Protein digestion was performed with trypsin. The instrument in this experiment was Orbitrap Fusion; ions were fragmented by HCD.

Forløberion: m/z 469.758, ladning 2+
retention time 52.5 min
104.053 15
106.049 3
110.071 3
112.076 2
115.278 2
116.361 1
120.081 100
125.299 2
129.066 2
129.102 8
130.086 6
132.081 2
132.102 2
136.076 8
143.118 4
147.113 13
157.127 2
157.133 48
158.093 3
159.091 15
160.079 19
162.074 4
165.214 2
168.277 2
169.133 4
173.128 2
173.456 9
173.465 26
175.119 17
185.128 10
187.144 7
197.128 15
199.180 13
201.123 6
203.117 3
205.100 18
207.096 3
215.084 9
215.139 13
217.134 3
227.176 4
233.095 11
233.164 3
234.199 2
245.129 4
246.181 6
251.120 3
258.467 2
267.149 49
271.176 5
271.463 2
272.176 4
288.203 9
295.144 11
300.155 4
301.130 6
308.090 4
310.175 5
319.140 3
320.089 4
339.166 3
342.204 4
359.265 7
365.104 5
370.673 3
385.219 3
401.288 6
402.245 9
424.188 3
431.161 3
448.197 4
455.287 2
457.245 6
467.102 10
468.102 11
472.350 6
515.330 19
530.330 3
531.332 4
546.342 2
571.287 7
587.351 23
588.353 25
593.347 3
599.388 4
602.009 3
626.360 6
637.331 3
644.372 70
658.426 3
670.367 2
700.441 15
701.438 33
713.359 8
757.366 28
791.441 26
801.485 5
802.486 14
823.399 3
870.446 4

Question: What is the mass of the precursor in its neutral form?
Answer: Neutral mass: 937.501 Da; formula: (m/z − 1.00728) × 2.

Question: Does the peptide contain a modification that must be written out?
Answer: None to report.

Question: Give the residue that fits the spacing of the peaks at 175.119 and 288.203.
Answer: For a gap of 113.084, the match is leucine or isoleucine (L/I), with residue mass 113.084.

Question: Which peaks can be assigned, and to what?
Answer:
m/z 175.119: y1
m/z 288.203: y2
m/z 402.245: y3
m/z 515.330: y4
m/z 644.372: y5
m/z 791.441: y6
m/z 295.144: b2
m/z 424.188: b3
m/z 158.093: y1-NH3
m/z 271.176: y2-NH3
m/z 385.219: y3-NH3
m/z 626.360: y5-H2O
m/z 267.149: a2
m/z 120.081: Imm-F

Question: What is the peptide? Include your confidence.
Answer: FFEINLR
ID confidence: confident, 99%

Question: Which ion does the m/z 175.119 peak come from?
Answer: The peak at m/z 175.119 is y1: the last residue (R), charge 1+.

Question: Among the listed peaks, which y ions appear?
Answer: y1, y2, y3, y4, y5 and y6.

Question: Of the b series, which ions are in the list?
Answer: b2 and b3.